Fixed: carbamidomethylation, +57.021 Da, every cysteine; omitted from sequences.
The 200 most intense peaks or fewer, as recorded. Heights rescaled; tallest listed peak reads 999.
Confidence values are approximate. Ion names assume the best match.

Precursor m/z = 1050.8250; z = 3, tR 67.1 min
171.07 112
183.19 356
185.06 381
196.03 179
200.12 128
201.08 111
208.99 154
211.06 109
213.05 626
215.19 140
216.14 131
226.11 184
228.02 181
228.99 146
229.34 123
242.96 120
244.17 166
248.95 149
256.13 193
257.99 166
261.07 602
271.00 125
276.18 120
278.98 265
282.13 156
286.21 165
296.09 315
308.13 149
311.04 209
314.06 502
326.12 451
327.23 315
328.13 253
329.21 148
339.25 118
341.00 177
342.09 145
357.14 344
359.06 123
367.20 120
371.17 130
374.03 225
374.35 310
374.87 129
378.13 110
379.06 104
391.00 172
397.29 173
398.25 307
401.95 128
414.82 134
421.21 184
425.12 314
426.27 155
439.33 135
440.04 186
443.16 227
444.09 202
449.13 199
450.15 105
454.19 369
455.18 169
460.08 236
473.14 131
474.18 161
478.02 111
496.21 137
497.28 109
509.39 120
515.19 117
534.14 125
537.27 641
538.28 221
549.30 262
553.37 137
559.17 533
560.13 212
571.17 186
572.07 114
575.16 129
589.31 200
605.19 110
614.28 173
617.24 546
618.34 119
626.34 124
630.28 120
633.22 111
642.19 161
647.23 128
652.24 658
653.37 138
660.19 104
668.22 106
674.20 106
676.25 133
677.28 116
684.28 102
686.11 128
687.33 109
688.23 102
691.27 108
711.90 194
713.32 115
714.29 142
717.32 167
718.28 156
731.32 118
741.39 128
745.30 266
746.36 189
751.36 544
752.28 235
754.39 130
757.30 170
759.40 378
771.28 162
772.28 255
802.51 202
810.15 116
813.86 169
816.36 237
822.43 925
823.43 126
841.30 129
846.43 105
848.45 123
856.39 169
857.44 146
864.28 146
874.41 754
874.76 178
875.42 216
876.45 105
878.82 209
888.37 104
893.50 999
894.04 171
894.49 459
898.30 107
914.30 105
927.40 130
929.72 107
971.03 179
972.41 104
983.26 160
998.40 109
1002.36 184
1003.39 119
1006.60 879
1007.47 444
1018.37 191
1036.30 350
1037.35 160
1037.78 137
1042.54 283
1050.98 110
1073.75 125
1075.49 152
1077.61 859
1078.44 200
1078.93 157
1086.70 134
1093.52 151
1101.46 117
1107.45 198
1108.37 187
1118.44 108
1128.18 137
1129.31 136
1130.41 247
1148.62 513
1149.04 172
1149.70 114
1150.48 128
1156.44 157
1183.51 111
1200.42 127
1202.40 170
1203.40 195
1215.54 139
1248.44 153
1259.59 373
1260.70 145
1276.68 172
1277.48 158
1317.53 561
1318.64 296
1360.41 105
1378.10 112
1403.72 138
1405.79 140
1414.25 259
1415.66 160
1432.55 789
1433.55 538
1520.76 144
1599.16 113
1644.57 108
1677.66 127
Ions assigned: a2 (185.06), b2 (213.05), y2 (261.07), b3-H2O (308.13), b3 (326.12), y3-NH3 (357.14), y3 (374.35), b5 (454.19), y4 (537.27), y4 13C (538.28), b6 (617.24), b6 13C (618.34), y5 (652.24), y5 13C (653.37), y6 (751.36), y6 13C (752.28), y7 (822.43), y7 13C (823.43), b8-H2O (856.39), b8 (874.41), y8 (893.50), y9 (1006.60), y9 13C (1007.47), b10 (1042.54), y10 (1077.61), y10 13C (1078.44), y11 (1148.62), y12 (1276.68), y12 13C (1277.48), b12 (1317.53), b12 13C (1318.64), y13 (1405.79), b13 (1432.55), b13 13C (1433.55), b15 (1644.57)
Peptide call: DPIAGYKEPACDDPDTEQAALAAVDYINK 0.99
Modified residues: only the fixed ones; Chemical formula: C136H208N34O50S; Calculated monoisotopic mass: 3149.4499 Da; Intensity explained: 36%; Cleavages seen: 21 of 28; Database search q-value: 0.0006; Termini: one end was not made by the enzyme; Order not fixed by the main ion series: D1-P2, A4-G5, K7-E8, P9-A10, C11-D12, P14-D15, N28-K29

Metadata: The peptides come from proteins digested with trypsin. Tandem mass spectra were obtained by HCD. Fragment tolerance: 0.5 m/z.